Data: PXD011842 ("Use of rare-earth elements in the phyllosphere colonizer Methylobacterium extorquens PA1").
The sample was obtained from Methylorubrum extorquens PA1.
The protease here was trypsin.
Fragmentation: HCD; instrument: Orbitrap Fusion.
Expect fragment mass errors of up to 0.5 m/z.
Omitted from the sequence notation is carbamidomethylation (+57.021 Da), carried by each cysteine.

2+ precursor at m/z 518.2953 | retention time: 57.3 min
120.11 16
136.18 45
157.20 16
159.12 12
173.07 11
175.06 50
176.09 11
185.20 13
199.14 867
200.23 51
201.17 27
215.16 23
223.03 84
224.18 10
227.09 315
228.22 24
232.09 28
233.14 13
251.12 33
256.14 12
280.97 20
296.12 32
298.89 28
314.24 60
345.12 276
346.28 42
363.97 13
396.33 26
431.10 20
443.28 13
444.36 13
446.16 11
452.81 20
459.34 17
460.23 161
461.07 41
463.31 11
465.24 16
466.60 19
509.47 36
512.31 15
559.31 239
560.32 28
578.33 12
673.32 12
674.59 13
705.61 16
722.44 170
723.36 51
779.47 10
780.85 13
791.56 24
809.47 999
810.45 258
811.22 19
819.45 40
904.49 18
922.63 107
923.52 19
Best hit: ILSYVDIGR
Certainty: 99%
Lower-ranked matches: none close
Chemical formula: C47H78N12O14
Calculated monoisotopic mass: 1034.5760 Da
Cleavages seen: 8 of 8
Protein: Aldehyde dehydrogenase (aldA, A0A1S1P1Q5)
Position in protein: 353-361
Protein's organism: Methylorubrum extorquens
Precursor neutral mass: 1034.576 Da
Order not fixed by the main ion series: none
Labelled peaks: 136.18 (immonium Y), 175.06 (y1), 199.14 (a2), 215.16 (y2-NH3), 227.09 (b2), 232.09 (y2), 296.12 (b3-H2O), 314.24 (b3), 345.12 (y3), 396.33 (y7-H2O(2+)), 452.81 (y8-H2O(2+)), 460.23 (y4), 461.07 (y4+i), 509.47 (prec-H2O(2+)), 559.31 (y5), 560.32 (y5+i), 722.44 (y6), 723.36 (y6+i), 791.56 (y7-H2O), 809.47 (y7), 810.45 (y7+i), 922.63 (y8), 923.52 (y8+i)